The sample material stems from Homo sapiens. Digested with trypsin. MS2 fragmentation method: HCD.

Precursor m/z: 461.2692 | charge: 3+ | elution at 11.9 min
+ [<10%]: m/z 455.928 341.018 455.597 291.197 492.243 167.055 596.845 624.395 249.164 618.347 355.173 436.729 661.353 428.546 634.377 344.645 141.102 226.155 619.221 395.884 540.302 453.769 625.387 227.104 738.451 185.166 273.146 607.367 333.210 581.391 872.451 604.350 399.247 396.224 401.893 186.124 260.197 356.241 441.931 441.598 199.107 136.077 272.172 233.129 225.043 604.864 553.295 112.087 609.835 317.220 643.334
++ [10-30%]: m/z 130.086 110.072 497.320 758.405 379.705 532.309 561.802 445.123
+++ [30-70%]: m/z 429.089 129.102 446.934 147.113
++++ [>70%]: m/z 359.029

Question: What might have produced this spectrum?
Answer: (carb)-AKRPKPESQGIK [0.99]

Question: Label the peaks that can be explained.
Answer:
  112.087 imm R-NH3
  129.102 y1-H2O
  130.086 y1-NH3
  147.113 y1
  260.197 y2
  317.220 y3
  379.705 y7(2+)
  399.247 b3
  455.597 precursor-NH3(3+)
  455.928 precursor-NH3(3+) iso1
  532.309 y5
  553.295 b10-NH3(2+)
  561.802 b10(2+)
  607.367 b5-NH3
  609.835 b11-NH3(2+)
  618.347 b11(2+)
  624.395 b5
  634.377 y11(2+)
  661.353 y6
  758.405 y7